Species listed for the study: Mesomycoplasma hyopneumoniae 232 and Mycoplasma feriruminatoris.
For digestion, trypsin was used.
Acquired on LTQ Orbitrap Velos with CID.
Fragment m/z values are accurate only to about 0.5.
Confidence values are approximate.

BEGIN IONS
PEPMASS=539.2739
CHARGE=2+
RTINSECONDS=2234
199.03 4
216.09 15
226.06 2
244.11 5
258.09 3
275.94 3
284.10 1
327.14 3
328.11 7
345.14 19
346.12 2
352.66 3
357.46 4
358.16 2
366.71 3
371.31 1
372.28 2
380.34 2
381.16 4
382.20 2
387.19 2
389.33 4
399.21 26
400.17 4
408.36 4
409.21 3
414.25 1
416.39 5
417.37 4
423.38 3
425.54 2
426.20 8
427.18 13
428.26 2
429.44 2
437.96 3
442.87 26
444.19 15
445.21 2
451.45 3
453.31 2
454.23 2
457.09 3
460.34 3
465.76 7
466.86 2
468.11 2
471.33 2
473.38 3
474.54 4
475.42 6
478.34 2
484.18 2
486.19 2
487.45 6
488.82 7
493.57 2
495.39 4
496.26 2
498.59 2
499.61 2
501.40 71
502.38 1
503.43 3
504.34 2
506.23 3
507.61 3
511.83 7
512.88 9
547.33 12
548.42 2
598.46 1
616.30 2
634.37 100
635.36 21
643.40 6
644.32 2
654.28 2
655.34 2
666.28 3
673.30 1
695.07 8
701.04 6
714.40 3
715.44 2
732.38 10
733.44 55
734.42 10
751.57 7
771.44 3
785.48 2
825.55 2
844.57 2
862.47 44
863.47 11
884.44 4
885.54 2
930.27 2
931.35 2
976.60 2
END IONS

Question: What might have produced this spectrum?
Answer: TNEVSSALEK
Probability: 99%
Runners-up: nothing close

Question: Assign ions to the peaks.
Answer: 199.03 is b2-NH3 | 216.09 is b2 | 327.14 is b3-H2O | 328.11 is b3-NH3 | 345.14 is b3 | 372.28 is y3-NH3 | 389.33 is y3 | 426.20 is b4-H2O | 427.18 is b4-NH3 | 428.26 is b4-NH3 iso1 | 444.19 is b4 | 445.21 is b4 iso1 | 460.34 is y4 | 547.33 is y5 | 548.42 is y5 iso1 | 616.30 is y6-H2O | 634.37 is y6 | 635.36 is y6 iso1 | 733.44 is y7 | 734.42 is y7 iso1 | 862.47 is y8 | 863.47 is y8 iso1

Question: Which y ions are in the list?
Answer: y3, y4, y5, y6, y7 and y8.